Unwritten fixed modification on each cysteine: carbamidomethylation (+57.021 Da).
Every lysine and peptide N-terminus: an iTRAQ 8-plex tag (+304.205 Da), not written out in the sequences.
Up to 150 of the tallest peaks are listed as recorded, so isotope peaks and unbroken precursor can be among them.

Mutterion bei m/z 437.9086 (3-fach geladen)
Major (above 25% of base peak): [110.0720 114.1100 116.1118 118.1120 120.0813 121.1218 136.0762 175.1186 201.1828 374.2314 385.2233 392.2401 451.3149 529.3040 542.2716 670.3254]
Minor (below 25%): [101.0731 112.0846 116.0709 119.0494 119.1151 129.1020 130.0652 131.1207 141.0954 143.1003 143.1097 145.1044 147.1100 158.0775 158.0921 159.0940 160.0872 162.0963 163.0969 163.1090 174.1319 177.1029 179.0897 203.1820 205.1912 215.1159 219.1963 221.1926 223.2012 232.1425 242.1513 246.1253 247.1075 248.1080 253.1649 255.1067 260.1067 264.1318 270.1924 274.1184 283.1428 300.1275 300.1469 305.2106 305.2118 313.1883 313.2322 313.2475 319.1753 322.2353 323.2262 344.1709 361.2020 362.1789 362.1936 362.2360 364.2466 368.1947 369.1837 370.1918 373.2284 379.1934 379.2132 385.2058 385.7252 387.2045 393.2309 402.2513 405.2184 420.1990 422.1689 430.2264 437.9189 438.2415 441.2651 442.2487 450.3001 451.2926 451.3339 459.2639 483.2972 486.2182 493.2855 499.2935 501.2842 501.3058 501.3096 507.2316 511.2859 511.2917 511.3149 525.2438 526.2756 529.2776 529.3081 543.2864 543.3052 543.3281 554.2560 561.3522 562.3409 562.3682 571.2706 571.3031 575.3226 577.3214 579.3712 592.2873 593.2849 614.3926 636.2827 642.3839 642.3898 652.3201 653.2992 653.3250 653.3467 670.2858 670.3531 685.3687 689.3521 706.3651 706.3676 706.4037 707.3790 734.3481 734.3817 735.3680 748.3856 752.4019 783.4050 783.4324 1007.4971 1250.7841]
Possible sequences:
  SHLQYFGR (very high)
PTMs: only the fixed ones; Calculated monoisotopic mass: 1310.7038 Da; Precursor mass error: +0.1 ppm; Intensity explained: 40%; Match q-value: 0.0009; Source protein: VWFA domain-containing protein (ITGA2, A0ABI7XWL7); Protein's organism: Felis catus; Neutral mass: 1310.704 Da; Order not fixed by the main ion series: none
Explained peaks: 110.0720 imm(H); 114.1100 reporter; 116.1118 reporter; 118.1120 reporter; 119.1151 reporter; 121.1218 reporter; 136.0762 imm(Y); 158.0921 y1-NH3+; 175.1186 y1+; 215.1159 y2-NH3+; 232.1425 y2+; 305.2118 whole tag; 362.1789 y3-NH3+; 364.2466 a1+; 379.2132 y3+; 392.2401 b1+; 501.3096 a2+; 511.2917 b2-H2O+; 525.2438 y4-NH3+; 529.3040 b2+; 542.2716 y4+; 614.3926 a3+; 642.3898 b3+; 653.2992 y5-NH3+; 670.3254 y5+; 783.4050 y6+

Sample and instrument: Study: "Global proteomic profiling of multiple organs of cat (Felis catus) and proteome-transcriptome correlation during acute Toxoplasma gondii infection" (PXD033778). The sample was prepared from Felis catus. Conditions of this sample: time: 7 days post-infection. Protease: trypsin. The peptides were measured on TripleTOF 5600.